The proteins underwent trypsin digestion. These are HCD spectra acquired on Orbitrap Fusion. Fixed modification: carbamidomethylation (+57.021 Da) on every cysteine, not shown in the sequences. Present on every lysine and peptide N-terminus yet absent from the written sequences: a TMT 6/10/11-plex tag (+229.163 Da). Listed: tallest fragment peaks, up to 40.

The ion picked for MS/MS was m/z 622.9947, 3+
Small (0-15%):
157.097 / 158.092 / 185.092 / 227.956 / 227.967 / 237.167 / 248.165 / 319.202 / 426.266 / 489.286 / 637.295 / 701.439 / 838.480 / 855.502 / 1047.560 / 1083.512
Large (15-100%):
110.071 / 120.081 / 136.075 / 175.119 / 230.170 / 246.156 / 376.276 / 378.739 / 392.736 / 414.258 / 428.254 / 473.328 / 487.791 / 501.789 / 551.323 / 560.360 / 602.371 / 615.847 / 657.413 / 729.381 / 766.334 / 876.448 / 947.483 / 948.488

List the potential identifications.
RGPPFAFVEFEDAR - 99%

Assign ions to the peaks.
| m/z | ion |
|---|---|
| 120.081 | F immonium |
| 158.092 | y1-17 |
| 175.119 | y1 |
| 230.170 | cleaved tag |
| 246.156 | y2 |
| 319.202 | b4(2+) |
| 392.736 | b5(2+) |
| 426.266 | b2-17 |
| 428.254 | b6(2+) |
| 501.789 | b7(2+) |
| 551.323 | b8(2+) |
| 615.847 | b9(2+) |
| 637.295 | y5 |
| 766.334 | y6 |
| 838.480 | b6-17 |
| 855.502 | b6 |
| 1083.512 | y9 |

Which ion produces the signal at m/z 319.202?
You are looking at b4(2+) at m/z 319.202, which corresponds to the first 4 residues (RGPP), charge 2+.

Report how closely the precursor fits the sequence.
With a calculated m/z of 622.9949, the error comes to -0.2 ppm.

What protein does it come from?
LD40489p (SF2, Q9V3W7), residues 42 to 55.